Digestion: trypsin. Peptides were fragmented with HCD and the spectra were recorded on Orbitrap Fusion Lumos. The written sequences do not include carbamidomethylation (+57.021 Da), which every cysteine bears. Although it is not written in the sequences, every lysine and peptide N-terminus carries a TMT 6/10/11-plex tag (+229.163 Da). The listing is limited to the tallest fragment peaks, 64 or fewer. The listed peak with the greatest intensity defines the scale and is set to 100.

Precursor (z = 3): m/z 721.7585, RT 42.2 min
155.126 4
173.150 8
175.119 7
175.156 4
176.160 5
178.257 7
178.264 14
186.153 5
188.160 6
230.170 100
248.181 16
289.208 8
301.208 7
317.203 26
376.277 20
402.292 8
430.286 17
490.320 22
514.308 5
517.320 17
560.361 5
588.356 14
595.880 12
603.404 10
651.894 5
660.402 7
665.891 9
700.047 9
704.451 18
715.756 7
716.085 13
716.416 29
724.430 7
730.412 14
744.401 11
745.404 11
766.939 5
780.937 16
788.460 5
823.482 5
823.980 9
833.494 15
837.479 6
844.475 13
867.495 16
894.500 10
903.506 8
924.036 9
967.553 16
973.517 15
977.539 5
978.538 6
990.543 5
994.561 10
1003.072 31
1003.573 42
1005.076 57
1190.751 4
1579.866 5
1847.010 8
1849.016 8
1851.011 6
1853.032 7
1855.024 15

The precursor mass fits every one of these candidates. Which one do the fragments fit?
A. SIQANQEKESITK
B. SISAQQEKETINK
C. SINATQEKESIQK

B.

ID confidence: very high
Peak assignments: 376.277 y1, 490.320 y2, 603.404 y3, 704.451 y4, 833.494 y5, 1190.751 y6, 595.880 y6 2+, 660.402 y7 2+, 724.430 y8 2+, 788.460 y9 2+, 823.980 y10 2+, 867.495 y11 2+, 924.036 y12 2+, 317.203 b1, 430.286 b2, 517.320 b3, 588.356 b4, 716.416 b5, 844.475 b6, 973.517 b7, 665.891 b8 2+, 730.412 b9 2+, 780.937 b10 2+, 837.479 b11 2+, 894.500 b12 2+, 651.894 y7-NH3 2+, 289.208 a1, 402.292 a2, 560.361 a4, 715.756 precursor-H2O 3+, 716.085 precursor-NH3 3+, 230.170 tag ion